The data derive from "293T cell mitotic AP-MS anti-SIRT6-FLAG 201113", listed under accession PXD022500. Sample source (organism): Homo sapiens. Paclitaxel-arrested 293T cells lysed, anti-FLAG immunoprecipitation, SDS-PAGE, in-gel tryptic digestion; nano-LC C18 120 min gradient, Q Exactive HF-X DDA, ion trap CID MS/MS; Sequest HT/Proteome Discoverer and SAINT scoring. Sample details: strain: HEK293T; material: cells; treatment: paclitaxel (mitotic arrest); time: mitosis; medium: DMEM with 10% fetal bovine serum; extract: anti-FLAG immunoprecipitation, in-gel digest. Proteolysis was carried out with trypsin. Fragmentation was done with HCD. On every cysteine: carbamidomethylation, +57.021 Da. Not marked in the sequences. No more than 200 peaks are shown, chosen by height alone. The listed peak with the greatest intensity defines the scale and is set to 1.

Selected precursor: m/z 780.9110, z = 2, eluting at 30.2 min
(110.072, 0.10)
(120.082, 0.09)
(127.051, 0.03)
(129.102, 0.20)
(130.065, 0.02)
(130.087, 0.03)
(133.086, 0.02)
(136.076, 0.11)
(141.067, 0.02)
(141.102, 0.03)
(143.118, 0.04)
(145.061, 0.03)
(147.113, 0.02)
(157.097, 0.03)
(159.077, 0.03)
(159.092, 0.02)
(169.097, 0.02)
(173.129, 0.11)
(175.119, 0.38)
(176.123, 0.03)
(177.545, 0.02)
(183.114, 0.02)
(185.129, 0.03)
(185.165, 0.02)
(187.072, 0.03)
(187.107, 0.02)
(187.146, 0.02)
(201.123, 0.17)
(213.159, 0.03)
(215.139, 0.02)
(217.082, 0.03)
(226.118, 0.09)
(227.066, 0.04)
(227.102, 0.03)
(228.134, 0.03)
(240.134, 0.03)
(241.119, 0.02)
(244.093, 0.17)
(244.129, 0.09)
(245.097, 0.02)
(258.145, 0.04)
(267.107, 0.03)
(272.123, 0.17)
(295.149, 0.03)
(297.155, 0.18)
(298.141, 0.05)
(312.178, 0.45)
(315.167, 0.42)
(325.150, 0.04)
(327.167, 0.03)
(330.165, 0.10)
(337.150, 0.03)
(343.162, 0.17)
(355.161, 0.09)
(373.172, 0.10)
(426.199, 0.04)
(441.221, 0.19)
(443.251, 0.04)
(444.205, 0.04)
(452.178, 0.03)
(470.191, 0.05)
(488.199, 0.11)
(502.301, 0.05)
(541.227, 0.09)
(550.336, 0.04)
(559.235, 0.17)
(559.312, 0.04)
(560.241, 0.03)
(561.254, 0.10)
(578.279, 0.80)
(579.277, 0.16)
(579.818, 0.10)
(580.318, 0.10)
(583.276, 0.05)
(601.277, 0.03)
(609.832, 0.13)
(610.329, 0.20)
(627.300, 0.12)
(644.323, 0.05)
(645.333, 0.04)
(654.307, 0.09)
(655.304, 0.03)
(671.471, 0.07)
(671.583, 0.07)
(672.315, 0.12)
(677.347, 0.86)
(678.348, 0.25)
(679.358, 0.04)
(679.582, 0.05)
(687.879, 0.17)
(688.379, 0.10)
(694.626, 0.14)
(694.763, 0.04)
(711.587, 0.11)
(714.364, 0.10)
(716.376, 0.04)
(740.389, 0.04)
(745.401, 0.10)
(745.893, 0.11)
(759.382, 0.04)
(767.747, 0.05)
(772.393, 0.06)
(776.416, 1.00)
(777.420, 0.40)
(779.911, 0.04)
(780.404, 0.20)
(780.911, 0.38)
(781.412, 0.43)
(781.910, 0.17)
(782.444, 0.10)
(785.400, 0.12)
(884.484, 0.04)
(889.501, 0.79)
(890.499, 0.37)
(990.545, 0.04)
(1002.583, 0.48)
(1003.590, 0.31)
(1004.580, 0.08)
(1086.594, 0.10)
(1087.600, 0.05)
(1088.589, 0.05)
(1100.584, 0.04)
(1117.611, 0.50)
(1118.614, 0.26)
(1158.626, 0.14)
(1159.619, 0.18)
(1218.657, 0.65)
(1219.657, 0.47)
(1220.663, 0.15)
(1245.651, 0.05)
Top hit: AN[Deamidated]GVTDLLVVHEHR
Conf.: high, 99%
Formula: C67H109N21O22
Precursor mass error: +1.2 ppm
Matched intensity: 75%
Cleavages seen: 12 of 13
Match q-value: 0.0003
Species: Homo sapiens
Residues whose order the peaks leave open: A1-N2
Assignments: y1 +R at 175.119 | y2 +H at 312.178 | y3 +E at 441.221 | y4 +H at 578.279 | y5 +V at 677.347 | y6 +V at 776.416 | y7 +L at 889.501 | y8 +L at 1002.583 | y9 +D at 1117.611 | y9++ at 559.312 | y10 +T at 1218.657 | y10++ at 609.832 | y12++ +GV at 687.879 | b2 +AN[Deamidated] at 187.072 | b3 +G at 244.093 | b4 +V at 343.162 | b5 +T at 444.205 | b6 +D at 559.235 | b7 +L at 672.315 | b8 +L at 785.400 | y2-NH3 at 295.149 | y4-NH3 at 561.254 | y9-NH3 at 1100.584 | b3-NH3 at 227.066 | b4-H2O at 325.150 | b5-H2O at 426.199 | b6-H2O at 541.227 | b7-H2O at 654.307 | a2 at 159.077 | a4 at 315.167 | a7 at 644.323 | prec-NH3++ at 772.393 | prec++ at 780.911 | internal GV-CO at 129.102 | internal GV at 157.097 | internal VT-CO at 173.129 | internal VT-H2O at 183.114 | internal LV-CO at 185.165 | internal VT at 201.123 | internal LV at 213.159 | internal TD at 217.082 | internal GVT-H2O at 240.134 | internal GVT at 258.145 | internal HE at 267.107 | internal N[Deamidated]GV at 272.123 | internal TDL at 330.165 | internal N[Deamidated]GVT at 373.172 | internal TDLL at 443.251 | imm H at 110.072 | y1 isotope at 176.123 | b3 isotope at 245.097 | b6 isotope at 560.241 | y4 isotope at 579.277 | y5 isotope at 678.348 | y12++ isotope at 688.379 | y6 isotope at 777.420 | prec++ isotope at 781.412 | prec++ 2nd isotope at 781.910 | y7 isotope at 890.499 | y8 isotope at 1003.590 | y9 isotope at 1118.614 | y10 isotope at 1219.657 | y10 2nd isotope at 1220.663